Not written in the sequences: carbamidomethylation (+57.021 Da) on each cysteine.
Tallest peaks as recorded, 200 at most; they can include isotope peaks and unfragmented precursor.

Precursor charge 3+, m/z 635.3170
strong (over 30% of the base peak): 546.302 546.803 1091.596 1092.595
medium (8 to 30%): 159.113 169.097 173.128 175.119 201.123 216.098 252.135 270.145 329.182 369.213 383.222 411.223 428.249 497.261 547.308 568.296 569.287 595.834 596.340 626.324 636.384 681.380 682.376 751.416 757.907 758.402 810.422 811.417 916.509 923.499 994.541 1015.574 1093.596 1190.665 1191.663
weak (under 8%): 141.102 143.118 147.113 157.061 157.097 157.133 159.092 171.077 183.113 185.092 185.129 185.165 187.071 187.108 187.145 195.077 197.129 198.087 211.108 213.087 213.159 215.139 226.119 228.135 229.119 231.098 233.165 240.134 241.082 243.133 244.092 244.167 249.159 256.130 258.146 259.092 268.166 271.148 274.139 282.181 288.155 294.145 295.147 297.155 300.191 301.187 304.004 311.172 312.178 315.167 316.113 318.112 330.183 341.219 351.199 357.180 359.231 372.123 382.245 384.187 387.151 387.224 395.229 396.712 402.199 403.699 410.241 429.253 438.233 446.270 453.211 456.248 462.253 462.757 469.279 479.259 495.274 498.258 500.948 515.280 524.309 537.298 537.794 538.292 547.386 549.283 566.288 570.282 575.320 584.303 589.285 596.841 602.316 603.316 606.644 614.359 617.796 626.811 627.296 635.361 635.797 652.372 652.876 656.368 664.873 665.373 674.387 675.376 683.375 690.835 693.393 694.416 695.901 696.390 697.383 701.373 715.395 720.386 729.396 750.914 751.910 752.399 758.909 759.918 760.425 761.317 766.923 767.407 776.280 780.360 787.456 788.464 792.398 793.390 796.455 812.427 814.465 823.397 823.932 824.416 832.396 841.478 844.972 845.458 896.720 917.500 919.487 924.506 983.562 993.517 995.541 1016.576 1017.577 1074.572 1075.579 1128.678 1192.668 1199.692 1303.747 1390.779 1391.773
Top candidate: EEMGEEAIVELVENGKK
Posterior probability: 0.90
Modifications: none; Precursor mass error: +2.5 ppm; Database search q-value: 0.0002
Assignments: y1 +K 147.113, y4 +NGK 446.270, y5 +E 575.320, y5++ 288.155, y6 +V 674.387, y7 +L 787.456, y8 +E 916.509, y9 +V 1015.574, y10 +I 1128.678, y11 +A 1199.692, y12++ +E 664.873, y13++ +E 729.396, y14++ +G 757.907, y15+++ +M 549.283, b2 +EE 259.092, b7 776.280, y6-H2O 656.368, y6-NH3++ 329.182, y13-H2O++ 720.386, b2-H2O 241.082, b3-H2O 372.123, a2 231.098, y12++ 13C 665.373, y14++ 13C 758.402, y14++ 13C2 758.909, y7 13C 788.464, y9 13C 1016.576, y9 13C2 1017.577
Likely co-fragmented peptide: ISSVQSIVPALEIANAHR, charge 3, m/z 635.69; its peaks: y1 175.119, b2 201.123, y2 312.178, b4 387.224, y4 497.261, b5 515.280, y5 568.296, b6 602.316, y6 681.380, b7 715.395, y7 810.422, b8 814.465, y8 923.499, y9 994.541, y10 1091.596, y11 1190.665, y12 1303.747, y13 1390.779

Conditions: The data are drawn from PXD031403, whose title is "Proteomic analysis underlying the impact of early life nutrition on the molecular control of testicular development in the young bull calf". This one is from Bos taurus. Sample conditions: material: testes parenchyma. The protease here was trypsin. Setup: Q Exactive, HCD.